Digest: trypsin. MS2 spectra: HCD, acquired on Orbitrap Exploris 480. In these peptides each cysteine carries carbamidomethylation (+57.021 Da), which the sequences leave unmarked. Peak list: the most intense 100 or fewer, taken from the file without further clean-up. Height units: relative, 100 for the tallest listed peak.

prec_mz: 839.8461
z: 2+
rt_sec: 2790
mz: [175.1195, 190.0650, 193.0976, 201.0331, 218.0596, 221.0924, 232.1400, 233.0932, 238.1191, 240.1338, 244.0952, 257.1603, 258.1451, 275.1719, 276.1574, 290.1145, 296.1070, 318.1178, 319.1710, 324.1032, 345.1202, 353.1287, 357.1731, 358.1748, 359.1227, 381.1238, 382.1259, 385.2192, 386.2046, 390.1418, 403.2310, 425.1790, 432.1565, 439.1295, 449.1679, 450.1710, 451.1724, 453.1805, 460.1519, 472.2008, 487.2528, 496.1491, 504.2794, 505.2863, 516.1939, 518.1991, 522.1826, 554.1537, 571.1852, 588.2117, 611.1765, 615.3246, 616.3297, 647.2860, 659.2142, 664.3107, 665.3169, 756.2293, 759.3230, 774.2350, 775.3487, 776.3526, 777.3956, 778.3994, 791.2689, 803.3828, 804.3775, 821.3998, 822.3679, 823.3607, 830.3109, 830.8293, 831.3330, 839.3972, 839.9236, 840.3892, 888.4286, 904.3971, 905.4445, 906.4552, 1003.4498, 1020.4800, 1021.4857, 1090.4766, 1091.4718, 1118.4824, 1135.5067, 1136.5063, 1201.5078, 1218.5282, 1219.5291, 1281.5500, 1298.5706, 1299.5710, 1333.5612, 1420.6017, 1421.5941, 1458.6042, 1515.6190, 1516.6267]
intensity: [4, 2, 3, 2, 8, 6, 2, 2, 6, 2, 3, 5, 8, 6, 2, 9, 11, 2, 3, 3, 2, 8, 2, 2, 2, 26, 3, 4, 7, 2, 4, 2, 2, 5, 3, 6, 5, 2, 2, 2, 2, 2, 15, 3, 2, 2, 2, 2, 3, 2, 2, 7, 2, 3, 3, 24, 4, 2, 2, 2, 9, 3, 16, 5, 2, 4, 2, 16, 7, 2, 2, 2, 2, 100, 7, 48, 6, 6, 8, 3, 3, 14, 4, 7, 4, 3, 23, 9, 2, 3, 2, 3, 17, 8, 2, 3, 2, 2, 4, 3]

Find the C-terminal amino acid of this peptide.
Lysine (K)

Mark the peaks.
y2: 275.1719
y3: 403.2310
y4: 504.2794
y5: 664.3107
y6: 777.3956
y7: 905.4445
y8: 1020.4800
y9: 1135.5067
y10: 1298.5706
y11: 1458.6042
y12: 1515.6190
b2: 221.0924
b3: 381.1238
b5: 659.2142
b6: 774.2350
y2-H2O: 257.1603
y2-NH3: 258.1451
y3-H2O: 385.2192
y3-NH3: 386.2046
y4-NH3: 487.2528
y5-NH3: 647.2860
y7-NH3: 888.4286
y8-NH3: 1003.4498
y9-NH3: 1118.4824
y10-NH3: 1281.5500
b6-H2O: 756.2293
a2: 193.0976
a3: 353.1287
p-NH3^2+: 831.3330
int(GC-CO): 190.0650
int(GC): 218.0596
int(DQ): 244.0952
int(CY-CO): 296.1070
int(CY): 324.1032
int(TQQ): 358.1748
int(DDQ): 359.1227
int(CTQ): 390.1418
int(CYD): 439.1295
int(GCYD): 496.1491
int(YDDQ): 522.1826
int(CYDD): 554.1537
b3 13C: 382.1259
y4 13C: 505.2863
y5 13C: 665.3169
y6 13C: 778.3994
y7 13C: 906.4552
y8 13C: 1021.4857
y9 13C: 1136.5063
y10 13C: 1299.5710
y12 13C: 1516.6267

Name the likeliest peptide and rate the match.
YGCYDDQLCTQQK - very high

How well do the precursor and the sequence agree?
The computed m/z is 839.8454; the error is therefore +0.8 ppm.